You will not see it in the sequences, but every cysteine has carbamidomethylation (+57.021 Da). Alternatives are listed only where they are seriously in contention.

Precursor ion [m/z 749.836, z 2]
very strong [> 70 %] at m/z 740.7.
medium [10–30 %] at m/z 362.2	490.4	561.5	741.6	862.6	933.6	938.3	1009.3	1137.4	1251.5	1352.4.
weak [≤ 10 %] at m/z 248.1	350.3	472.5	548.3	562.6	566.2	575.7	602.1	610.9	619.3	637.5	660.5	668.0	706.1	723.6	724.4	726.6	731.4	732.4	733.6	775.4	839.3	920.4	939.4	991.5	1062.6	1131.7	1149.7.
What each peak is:
248.1,y2 +TK
362.2,y3 +N
490.4,y4 +Q
561.5,y5 +A
660.5,y6 +V
775.4,y7 +D
862.6,y8 +S
933.6,y9 +A
1062.6,y10 +E
1149.7,y11 +S
610.9,y12^2 +A
350.3,b3 +DYA
566.2,b5 +SE
637.5,b6 +A
724.4,b7 +S
839.3,b8 +D
938.3,b9 +V
1009.3,b10 +A
1137.4,b11 +Q
1251.5,b12 +N
1352.4,b13 +T
472.5,y4-18
1131.7,y11-18
548.3,b5-18
619.3,b6-18
706.1,b7-18
920.4,b9-18
991.5,b10-18
740.7,precursor-18^2
562.6,y5 13C
939.4,b9 13C
Candidate: DYASEASDVAQNTK 0.99
Mods: none; Elemental formula: C61H95N17O27; Precursor neutral mass: 1497.657 Da; Order taken from the database: D1-Y2

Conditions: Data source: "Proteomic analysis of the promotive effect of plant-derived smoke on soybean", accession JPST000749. The study uses proteomics to examine how plant-derived smoke promotes the growth of soybean. Conditions of this sample: organism: Glycine max (soybean). The protein sample was treated with trypsin for digestion. The mass spectrometer used for acquisition was LTQ Orbitrap. Fragment m/z values are accurate only to about 0.5.